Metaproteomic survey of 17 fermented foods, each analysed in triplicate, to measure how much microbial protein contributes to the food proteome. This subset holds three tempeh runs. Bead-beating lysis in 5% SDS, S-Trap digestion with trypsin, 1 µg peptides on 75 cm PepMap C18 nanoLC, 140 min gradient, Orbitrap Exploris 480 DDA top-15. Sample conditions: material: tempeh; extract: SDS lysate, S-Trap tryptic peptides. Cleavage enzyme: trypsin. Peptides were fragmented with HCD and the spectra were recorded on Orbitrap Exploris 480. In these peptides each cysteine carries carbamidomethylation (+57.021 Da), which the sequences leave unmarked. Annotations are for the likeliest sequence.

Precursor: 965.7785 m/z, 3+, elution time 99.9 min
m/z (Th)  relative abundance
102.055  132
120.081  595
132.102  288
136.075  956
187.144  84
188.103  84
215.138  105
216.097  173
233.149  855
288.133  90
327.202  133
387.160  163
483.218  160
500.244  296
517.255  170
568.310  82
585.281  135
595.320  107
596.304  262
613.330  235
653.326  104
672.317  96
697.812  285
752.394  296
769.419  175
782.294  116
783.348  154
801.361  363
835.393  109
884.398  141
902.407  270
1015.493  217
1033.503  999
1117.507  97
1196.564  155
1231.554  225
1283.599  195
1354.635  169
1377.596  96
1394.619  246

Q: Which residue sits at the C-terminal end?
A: L/I (leucine or isoleucine).

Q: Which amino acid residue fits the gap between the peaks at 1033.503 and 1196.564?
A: That is a gap of 163.061, so it matches tyrosine (Y) (residue mass 163.063).

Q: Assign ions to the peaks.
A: 132.102: y1, 233.149: y2, 1033.503: y9, 517.255: y9^2+, 1196.564: y10, 1283.599: y11, 1354.635: y12, 216.097: b2, 387.160: b4, 500.244: b5, 613.330: b6, 769.419: b8, 1117.507: b11, 1231.554: b12, 1394.619: b13, 215.138: y2-H2O, 1015.493: y9-H2O, 483.218: b5-NH3, 595.320: b6-H2O, 596.304: b6-NH3, 653.326: b7-NH3, 752.394: b8-NH3, 1377.596: b13-NH3, 188.103: a2, 327.202: internal-PTK, 672.317: internal-PTKEES, 102.055: E immonium, 120.081: F immonium, 136.075: Y immonium

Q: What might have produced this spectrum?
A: NTGNLLGVCGMNYFASYPTKEESETL
Confidence in the match: 0.99

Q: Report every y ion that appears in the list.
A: y1, y2, y9, y10, y11 and y12.

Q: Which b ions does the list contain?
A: b2, b4, b5, b6, b8, b11, b12 and b13.